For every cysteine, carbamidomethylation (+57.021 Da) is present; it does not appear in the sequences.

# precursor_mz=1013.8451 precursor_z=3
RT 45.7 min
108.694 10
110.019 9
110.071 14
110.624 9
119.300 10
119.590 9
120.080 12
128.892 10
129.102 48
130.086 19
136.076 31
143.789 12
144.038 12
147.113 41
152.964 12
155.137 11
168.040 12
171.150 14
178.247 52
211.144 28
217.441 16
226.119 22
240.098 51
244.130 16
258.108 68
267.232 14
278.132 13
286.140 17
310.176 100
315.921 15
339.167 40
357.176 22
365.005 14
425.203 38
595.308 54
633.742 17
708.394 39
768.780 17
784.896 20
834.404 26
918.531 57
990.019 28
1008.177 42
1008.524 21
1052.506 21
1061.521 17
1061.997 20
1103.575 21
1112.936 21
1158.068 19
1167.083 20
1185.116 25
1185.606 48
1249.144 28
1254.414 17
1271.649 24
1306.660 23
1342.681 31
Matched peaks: 147.113: y1, 310.176: y2, 425.203: y3, 595.308: y5, 708.394: y6, 918.531: y8, 1103.575: y19++, 1185.116: y20++, 1249.144: y21++, 1306.660: y22++, 258.108: b2, 357.176: b3, 834.404: b7, 129.102: y1-H2O, 130.086: y1-NH3, 240.098: b2-H2O, 339.167: b3-H2O, 1052.506: b18-H2O++, 1158.068: b20-NH3++, 1008.177: parent-NH3+++, 211.144: int(PI), 244.130: int(DK), 286.140: int(VAD), 136.076: imm. Y
Candidate: EQVADKYLDCTQRGWGITPIIGIDYK
Probability: 90%
PTMs: only the fixed ones; Elemental formula: C136H211N35O42S; Measured neutral mass: 3038.513 Da

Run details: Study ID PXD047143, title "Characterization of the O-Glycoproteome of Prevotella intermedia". Taxon: Prevotella intermedia ATCC 25611 = DSM 20706. Sample conditions: strain: ATCC 25611. The protein sample was treated with trypsin for digestion. Mass spectrometer used: Orbitrap Fusion Lumos.